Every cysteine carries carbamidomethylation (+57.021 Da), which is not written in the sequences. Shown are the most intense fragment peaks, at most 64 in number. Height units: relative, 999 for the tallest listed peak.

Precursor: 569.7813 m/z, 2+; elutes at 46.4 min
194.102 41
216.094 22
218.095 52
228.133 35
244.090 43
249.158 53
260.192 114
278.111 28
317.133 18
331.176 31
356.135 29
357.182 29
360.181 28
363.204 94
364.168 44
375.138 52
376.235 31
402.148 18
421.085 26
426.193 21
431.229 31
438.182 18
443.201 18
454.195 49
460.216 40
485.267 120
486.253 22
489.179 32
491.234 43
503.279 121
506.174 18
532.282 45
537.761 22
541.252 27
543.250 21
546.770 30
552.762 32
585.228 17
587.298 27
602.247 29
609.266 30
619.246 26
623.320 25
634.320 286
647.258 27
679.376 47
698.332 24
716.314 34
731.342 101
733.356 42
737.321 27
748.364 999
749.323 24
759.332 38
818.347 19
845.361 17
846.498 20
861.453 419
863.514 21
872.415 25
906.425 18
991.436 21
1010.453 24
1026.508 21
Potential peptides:
1. GGYINMQDIK (prob. 99%)
PTMs: none | Chemical formula: C49H79N13O16S | Calculated monoisotopic mass: 1137.5488 Da | Error: -0.7 ppm | Share of listed intensity explained: 60% | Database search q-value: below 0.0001 | Species: Flavobacterium johnsoniae
Ion assignments: y2 260.192, y4 503.279, y5 634.320, y6 748.364, y7 861.453, y7++ 431.229, b3 278.111, y4-H2O 485.267, y4-NH3 486.253, y6-NH3 731.342, b6-NH3 619.246, IN internal 228.133, QD internal 244.090

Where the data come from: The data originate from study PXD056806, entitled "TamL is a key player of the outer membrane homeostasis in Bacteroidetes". The sample comes from Flavobacterium johnsoniae. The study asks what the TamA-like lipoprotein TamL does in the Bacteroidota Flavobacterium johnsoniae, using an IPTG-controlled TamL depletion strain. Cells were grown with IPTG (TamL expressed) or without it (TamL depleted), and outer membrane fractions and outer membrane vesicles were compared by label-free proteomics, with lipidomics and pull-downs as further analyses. Cleaved with trypsin. The mass spectrometer was timsTOF Pro.